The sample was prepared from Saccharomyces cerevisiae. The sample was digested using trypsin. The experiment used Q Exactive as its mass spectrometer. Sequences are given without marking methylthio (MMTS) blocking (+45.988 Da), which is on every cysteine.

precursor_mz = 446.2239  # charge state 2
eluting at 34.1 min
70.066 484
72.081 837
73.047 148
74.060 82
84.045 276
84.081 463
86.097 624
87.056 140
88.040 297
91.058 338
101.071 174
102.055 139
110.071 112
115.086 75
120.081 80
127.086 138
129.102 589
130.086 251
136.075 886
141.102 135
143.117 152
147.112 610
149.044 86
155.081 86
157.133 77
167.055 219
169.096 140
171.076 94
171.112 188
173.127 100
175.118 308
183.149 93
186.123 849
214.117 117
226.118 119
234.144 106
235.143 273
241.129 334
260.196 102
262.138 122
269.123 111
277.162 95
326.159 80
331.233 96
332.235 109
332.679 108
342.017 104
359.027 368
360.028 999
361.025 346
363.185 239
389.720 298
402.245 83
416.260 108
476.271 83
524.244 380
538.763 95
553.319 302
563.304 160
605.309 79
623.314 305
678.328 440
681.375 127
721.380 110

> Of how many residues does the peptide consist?
8 residues.

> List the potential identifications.
NVDSLSEK - near certain, 99%

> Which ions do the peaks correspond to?
72.081 -> imm(V), 84.045 -> imm(E-H2O), 84.081 -> imm(K-NH3), 86.097 -> imm(L/I), 87.056 -> a1+, 88.040 -> imm(D), 102.055 -> imm(E), 129.102 -> y1-H2O+, 130.086 -> y1-NH3+, 147.112 -> y1+, 186.123 -> a2+, 214.117 -> b2+, 363.185 -> y3+, 476.271 -> y4+, 563.304 -> y5+, 678.328 -> y6+

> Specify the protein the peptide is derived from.
20S rRNA accumulation protein 4 (TSR4, P25040), residues 139 to 146.

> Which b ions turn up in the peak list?
b2.

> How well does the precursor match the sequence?
Using the theoretical m/z of 446.2245, one obtains an error of -1.4 ppm.